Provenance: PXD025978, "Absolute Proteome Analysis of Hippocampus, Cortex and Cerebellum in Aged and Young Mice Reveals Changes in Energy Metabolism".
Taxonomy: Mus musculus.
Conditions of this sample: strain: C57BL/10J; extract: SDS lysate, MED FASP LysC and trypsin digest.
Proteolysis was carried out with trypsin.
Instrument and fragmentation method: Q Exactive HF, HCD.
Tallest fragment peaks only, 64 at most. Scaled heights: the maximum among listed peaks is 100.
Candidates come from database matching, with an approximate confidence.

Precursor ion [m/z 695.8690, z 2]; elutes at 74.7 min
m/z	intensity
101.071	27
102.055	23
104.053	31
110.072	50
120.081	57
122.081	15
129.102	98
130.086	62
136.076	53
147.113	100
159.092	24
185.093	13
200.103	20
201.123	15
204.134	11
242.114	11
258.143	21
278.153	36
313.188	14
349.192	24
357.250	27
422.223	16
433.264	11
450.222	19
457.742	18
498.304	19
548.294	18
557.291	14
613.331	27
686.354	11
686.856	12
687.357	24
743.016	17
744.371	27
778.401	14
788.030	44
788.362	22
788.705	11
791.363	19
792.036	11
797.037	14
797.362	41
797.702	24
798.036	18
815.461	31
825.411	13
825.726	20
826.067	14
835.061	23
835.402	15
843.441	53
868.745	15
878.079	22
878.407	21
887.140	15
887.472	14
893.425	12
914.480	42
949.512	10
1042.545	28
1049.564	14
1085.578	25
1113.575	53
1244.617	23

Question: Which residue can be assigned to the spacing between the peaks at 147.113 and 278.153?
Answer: Peak-to-peak difference 131.040; matches methionine (M), residue mass 131.040.

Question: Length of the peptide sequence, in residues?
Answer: 12 residues.

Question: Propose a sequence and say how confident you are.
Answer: RLIDDMVAQAMK - probable, 90%

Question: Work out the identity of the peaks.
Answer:
101.07  Q immonium
104.05  M immonium
129.10  y1-H2O
130.09  y1-NH3
147.11  y1
278.15  y2
349.19  y3
422.22  b7^2+
457.74  b8^2+
498.30  b4
548.29  y5
557.29  b10^2+
613.33  b5
686.86  precursor-H2O^2+
687.36  precursor-NH3^2+
744.37  b6
778.40  y7
843.44  b7
893.43  y8
914.48  b8
1042.55  b9
1085.58  a10
1113.58  b10
1244.62  b11